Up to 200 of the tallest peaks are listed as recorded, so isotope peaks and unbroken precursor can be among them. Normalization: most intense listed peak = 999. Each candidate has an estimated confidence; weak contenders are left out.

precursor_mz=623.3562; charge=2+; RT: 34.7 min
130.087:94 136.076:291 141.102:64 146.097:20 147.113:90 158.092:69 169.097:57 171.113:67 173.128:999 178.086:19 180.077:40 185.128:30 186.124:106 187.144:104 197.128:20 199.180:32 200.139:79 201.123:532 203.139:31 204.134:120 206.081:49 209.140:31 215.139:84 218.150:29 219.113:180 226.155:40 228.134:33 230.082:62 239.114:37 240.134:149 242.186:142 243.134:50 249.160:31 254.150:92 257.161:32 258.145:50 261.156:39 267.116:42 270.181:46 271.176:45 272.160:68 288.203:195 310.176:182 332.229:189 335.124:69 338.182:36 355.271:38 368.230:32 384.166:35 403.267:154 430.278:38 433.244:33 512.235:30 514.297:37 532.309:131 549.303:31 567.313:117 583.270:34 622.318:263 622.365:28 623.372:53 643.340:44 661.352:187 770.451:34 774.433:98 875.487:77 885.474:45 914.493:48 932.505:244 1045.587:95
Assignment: SLLGTLEEAK(+57.02)K
Match confidence: medium, 65%
Lower-ranked matches: SLLGTLEEAKK(+57.02) - very low, 10%
Positional isomers that this scan does not fully resolve.
Observed mass: 1244.698 Da
Peak labels for the leading candidate: [(173.128, "a2"), (201.123, "b2"), (932.505, "y8"), (332.229, "y2"), (661.352, "y5"), (403.267, "y3"), (532.309, "y4"), (187.144, "internal-TL-CO"), (774.433, "y6"), (1045.587, "y9"), (130.087, "y1-NH3"), (254.150, "internal-LGT-H2O"), (147.113, "y1"), (215.139, "internal-TL"), (875.487, "y7"), (272.160, "internal-LGT"), (171.113, "internal-LG"), (243.134, "internal-LE"), (643.340, "y5-H2O"), (514.297, "y4-H2O"), (257.161, "internal-AK(+57.02)"), (197.128, "internal-TL-H2O")]

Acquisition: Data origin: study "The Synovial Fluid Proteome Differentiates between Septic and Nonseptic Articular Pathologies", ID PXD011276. In terms of species, the sample is from Equus caballus. Experimental condition: material: synovial fluid; health: osteochondrosis; extract: ProteoMiner low-abundance protein enrichment, on-bead tryptic digest. The proteins underwent trypsin digestion. Recorded on Q Exactive.